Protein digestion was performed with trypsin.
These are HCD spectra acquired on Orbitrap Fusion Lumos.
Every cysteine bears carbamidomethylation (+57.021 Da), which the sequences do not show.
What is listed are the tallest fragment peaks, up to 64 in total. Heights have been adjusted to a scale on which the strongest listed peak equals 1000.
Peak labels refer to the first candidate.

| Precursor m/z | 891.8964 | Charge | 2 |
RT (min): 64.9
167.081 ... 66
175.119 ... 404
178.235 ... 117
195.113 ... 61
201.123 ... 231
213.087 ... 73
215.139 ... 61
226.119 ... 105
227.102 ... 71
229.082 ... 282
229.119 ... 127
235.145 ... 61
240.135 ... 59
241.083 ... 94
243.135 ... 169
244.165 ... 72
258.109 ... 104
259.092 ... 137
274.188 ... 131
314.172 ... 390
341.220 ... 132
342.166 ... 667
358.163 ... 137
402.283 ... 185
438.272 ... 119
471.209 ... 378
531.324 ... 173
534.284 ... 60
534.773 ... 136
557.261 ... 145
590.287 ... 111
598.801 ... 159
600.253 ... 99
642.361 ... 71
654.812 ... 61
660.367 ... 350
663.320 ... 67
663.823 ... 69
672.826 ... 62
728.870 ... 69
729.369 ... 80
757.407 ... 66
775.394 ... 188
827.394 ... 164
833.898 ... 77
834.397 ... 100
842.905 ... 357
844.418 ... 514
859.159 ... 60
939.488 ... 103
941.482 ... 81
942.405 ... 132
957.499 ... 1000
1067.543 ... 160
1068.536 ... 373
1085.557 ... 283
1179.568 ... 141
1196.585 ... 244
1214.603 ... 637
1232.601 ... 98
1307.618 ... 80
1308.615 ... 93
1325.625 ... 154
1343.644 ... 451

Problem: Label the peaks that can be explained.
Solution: 957.499 is y8-H3PO4+; 342.166 is b3+; 1214.603 is y10-H3PO4+; 844.418 is y7-H3PO4+; 1343.644 is y11-H3PO4+; 175.119 is y1+; 314.172 is a3+; 471.209 is b4+; 842.905 is prec-H3PO4++; 660.367 is y5+; 1085.557 is y9-H3PO4+; 229.082 is b2+; 201.123 is int. DL-CO; 775.394 is y6+; 402.283 is y3+; 531.324 is y4+; 243.135 is int. LE; 259.092 is int. EE; 358.163 is int. DLE; 274.188 is y2+; 229.119 is int. DL; 258.109 is int. EQ; 600.253 is b5+; 241.083 is int. EE-H2O; 729.369 is y12-H3PO4++ iso1; 642.361 is y5-H2O+; 728.870 is y12-H3PO4++; 215.139 is int. LE-CO

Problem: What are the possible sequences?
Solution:
1) (ac)-ADLEEQLS(ph)DEEKVR 99%

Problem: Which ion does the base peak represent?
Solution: m/z 957.499 is due to y8-H3PO4+, that is, the last 8 residues (LSDEEKVR), charge 1+ after loss of phosphoric acid.

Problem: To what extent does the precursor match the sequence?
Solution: Against the calculated m/z of 891.8933, the error is +3.5 ppm.

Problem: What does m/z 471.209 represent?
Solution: It is b4+ at m/z 471.209: the first 4 residues (ADLE), charge 1+.

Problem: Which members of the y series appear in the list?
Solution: y1, y2, y3, y4, y5 and y6.